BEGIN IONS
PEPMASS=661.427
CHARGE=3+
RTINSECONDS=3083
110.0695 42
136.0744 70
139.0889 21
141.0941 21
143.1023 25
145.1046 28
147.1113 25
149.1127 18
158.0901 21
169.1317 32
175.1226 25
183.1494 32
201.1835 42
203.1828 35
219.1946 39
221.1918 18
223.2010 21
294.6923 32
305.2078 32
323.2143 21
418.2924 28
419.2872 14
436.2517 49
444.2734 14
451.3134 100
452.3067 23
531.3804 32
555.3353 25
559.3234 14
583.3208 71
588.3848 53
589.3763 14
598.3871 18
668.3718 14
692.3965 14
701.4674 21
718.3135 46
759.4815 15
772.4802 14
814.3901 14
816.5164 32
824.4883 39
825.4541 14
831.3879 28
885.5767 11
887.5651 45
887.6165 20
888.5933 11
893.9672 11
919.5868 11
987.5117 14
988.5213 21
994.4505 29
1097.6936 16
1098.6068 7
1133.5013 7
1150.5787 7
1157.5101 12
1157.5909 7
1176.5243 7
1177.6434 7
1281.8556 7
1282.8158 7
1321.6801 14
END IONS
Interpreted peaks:
ion	m/z
imm H	110.0695
y2++	294.6923
b1+	418.2924
y1+	451.3134
b2+	531.3804
y2+	588.3848
y3+	701.4674
b4+	759.4815
b5+	816.5164
y5+	885.5767
b6+	887.5651
b8+	1097.6936
Top hit: [iTRAQ8plex]-LLLDGAPLIAIHK[iTRAQ8plex]
Match probability: 0.99
Modified residues: an iTRAQ 8-plex tag on the N-terminus and an iTRAQ 8-plex tag on K13 | Formula: C79[13C]14H160N22[15N]2O22 | Monoisotopic mass: 1981.2549 Da | Explained intensity: 27% | Backbone bonds with an ion: 9 of 12 | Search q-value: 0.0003 | Precursor neutral mass: 1981.259 Da | Residues the ladder does not order: L3-D4, P7-L8, I9-A10

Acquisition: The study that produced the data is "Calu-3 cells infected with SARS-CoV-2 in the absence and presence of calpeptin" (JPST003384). The sample under study is from Homo sapiens. Recorded for this sample: strain: Calu-3; material: cells. The protein sample was treated with trypsin for digestion. What were the spectra measured on? TripleTOF 5600.